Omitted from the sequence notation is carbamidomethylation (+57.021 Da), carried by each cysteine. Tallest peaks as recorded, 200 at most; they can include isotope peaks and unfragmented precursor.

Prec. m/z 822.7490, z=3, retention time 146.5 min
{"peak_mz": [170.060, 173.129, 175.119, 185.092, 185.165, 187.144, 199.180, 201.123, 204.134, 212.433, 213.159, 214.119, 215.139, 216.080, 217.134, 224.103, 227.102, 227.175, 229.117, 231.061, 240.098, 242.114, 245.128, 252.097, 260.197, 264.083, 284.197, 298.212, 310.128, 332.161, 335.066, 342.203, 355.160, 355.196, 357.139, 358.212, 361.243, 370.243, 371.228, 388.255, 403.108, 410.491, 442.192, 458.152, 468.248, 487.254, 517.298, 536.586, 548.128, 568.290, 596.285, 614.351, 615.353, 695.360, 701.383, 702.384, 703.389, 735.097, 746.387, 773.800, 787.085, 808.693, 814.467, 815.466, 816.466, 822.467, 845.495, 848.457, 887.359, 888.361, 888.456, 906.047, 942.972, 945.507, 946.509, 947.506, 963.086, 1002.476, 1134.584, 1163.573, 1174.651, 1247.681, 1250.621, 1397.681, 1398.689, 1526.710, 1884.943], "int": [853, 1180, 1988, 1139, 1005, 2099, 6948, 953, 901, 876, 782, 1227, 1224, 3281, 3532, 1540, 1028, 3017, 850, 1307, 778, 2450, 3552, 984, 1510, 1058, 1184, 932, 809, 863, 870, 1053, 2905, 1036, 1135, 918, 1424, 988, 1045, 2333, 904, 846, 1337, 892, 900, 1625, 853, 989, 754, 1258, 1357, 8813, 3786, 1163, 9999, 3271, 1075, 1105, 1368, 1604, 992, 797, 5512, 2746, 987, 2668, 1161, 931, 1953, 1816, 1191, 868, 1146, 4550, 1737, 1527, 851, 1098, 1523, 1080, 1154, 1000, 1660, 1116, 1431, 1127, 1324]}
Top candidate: LLDPGSPFLEFSQFAAHELYGK
Match confidence: 90%
Alternatives: none in contention
Modifications: none; Chemical formula: C117H168N26O33; Protein match: Methylcrotonoyl-CoA carboxylase beta chain, mitochondrial (mccc2, A0A8C4H512); Residues: 91-112; Taxon: Dicentrarchus labrax; Observed mass: 2465.225 Da
Annotation:
mz,ion
204.13,y2
746.39,y6
888.46,y8
1163.57,y10
1250.62,y11
1397.68,y12
1526.71,y13
227.18,b2
342.20,b3
199.18,a2
1398.69,y12+i

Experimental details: Derived from Dicentrarchus labrax. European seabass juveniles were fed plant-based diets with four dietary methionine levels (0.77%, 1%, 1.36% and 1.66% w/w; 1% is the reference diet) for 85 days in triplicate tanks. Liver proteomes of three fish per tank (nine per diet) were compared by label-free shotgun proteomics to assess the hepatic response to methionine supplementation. Liver protein extracted in urea/thiourea/CHAPS, 2-D cleanup, SP3 preparation, Trypsin/LysC digestion; nanoLC on 50 cm C18 EASY-Spray column coupled to Q Exactive, positive DDA top-10 HCD; TOP3 precursor-intensity label-free quantification. Experimental condition: material: liver; time: 85 days of feeding. Enzyme: trypsin. MS used: Q Exactive.